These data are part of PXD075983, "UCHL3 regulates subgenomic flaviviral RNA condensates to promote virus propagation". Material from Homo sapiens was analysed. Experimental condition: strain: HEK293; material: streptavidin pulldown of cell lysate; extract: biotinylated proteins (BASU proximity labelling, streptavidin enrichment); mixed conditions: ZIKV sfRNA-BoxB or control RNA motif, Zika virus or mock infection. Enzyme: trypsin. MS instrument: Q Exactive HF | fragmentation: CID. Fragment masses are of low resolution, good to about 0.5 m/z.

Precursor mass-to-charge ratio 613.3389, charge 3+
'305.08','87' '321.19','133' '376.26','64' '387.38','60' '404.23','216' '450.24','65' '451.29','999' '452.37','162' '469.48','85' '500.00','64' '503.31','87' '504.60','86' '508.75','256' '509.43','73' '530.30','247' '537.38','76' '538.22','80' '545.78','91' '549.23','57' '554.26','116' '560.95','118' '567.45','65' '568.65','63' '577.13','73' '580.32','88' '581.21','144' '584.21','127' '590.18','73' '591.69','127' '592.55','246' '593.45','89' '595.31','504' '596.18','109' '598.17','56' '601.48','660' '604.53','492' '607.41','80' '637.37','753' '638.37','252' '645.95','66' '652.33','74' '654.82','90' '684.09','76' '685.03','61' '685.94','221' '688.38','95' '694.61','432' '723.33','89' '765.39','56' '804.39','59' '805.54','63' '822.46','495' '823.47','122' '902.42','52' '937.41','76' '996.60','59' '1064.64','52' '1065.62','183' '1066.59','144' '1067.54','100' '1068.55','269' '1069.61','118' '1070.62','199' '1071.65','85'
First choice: K(tmtpro)PNEGADGQWK(tmtpro)
P(correct): 85%
Other contenders: (tmtpro)-KPNEGADGQWK(tmtpro), 15%
Positional isomers that this scan does not fully resolve.
Mods: a TMTpro tag on K1 and a TMTpro tag on K11 | Monoisotopic mass: 1836.9979 Da | Share of listed intensity explained: 49% | Bonds covered: 7 of 10 | Protein: SERPINE1 mRNA-binding protein 1 (SERBP1, Q8NC51) | Protein positions: 310-320 | Protein's organism: Homo sapiens | Stretches of unproven order: K1-P2, N3-E4, G5-A6
Ion assignments for the leading candidate:
- y1, 451.29
- y2, 637.37
- y3, 765.39
- y4, 822.46
- y5, 937.41
- y5^2, 469.48
- y7, 1065.62
- y9^2, 654.82
- b2, 530.30
- b4^2, 387.38
- b7^2, 508.75
- b8^2, 537.38
- b9^2, 601.48
- b10^2, 694.61
- y4-H2O, 804.39
- y1 isotope, 452.37
- y2 isotope, 638.37
- y4 isotope, 823.47
- y7 isotope, 1066.59